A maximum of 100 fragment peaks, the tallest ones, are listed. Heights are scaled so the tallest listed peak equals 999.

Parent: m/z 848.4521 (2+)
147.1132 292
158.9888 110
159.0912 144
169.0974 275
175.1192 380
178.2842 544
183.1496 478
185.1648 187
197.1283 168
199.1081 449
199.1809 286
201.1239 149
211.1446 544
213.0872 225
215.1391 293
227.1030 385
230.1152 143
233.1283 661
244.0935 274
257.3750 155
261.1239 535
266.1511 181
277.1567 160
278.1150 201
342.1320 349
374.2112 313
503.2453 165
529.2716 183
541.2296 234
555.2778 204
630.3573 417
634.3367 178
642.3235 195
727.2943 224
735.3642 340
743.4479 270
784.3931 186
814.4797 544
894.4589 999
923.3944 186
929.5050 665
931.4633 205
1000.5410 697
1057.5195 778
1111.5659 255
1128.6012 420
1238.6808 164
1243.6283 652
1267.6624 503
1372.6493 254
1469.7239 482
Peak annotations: 175.1192 is y1; 199.1809 is a2; 342.1320 is int PED; 541.2296 is int PEDQA; 630.3573 is y5; 735.3642 is y13^2; 743.4479 is y6; 814.4797 is y7; 929.5050 is y8; 1000.5410 is y9; 1111.5659 is y10-NH3; 1128.6012 is y10; 1243.6283 is y11; 1469.7239 is y13
Leading candidate: LLPEDQADAILNEVR, 0.99
Elemental formula: C73H122N20O26 | Mass error: +3.4 ppm | Intensity explained: 35% | Bond coverage: 9 of 14 | Observed mass: 1694.890 Da | Order not shown by the fragments: P3-E4, L11-V14

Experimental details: Digestion of the proteins employed trypsin. Spectrometer: Orbitrap Fusion Lumos.